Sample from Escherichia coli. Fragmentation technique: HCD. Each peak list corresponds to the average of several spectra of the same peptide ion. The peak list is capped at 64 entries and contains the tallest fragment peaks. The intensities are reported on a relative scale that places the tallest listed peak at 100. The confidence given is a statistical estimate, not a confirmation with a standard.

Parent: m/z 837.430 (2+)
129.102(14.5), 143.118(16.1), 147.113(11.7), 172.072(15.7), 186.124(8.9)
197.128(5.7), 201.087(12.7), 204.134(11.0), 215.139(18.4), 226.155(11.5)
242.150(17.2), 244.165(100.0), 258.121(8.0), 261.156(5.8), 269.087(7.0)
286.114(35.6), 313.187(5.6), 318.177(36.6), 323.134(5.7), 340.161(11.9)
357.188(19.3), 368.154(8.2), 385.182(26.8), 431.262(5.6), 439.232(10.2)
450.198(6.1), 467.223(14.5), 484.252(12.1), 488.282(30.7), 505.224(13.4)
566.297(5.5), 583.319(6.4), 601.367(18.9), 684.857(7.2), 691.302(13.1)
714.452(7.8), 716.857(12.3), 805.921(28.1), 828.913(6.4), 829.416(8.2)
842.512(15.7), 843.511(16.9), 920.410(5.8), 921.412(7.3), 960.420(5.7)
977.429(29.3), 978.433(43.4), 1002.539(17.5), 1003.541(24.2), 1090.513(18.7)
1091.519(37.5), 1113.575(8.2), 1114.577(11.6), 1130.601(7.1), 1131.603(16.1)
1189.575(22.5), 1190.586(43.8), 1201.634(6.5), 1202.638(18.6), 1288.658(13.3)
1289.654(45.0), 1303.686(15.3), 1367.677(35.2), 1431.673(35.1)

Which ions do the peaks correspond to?
y1 +K 147.113, y2 +G 204.134, y3 +G 261.156, y4 +G 318.177, y5 +I 431.262, y6 +G 488.282, y7 +L 601.367, y8 +I 714.452, y10 +GA 842.512, y11 +C[+58.0055] 1003.541, y12 +Q 1131.603, y12^2+ 566.297, y13 +A 1202.638, y14 +T 1303.686, y15^2+ +E 716.857, b3 +GIA 242.150, b10 960.420, y1-H2O 129.102, y2-H2O 186.124, a2 143.118, precursor-NH3^2+ 828.913, int. GGG 172.072, precursor-NH3^2+ isotope 829.416, y10 isotope 843.511

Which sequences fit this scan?
GIAETAQC[+58.0055]GAILGIGGGK (99%)

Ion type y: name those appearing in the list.
y1, y2, y3, y4, y5, y6, y7, y8, y10, y11, y12, y13, y14 and y15.

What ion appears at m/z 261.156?
You are looking at y3 at m/z 261.156, which corresponds to the last 3 residues (GGK), charge 1+.

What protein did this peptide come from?
Glycerol dehydrogenase (gldA, P0A9S5), residues 78 to 95.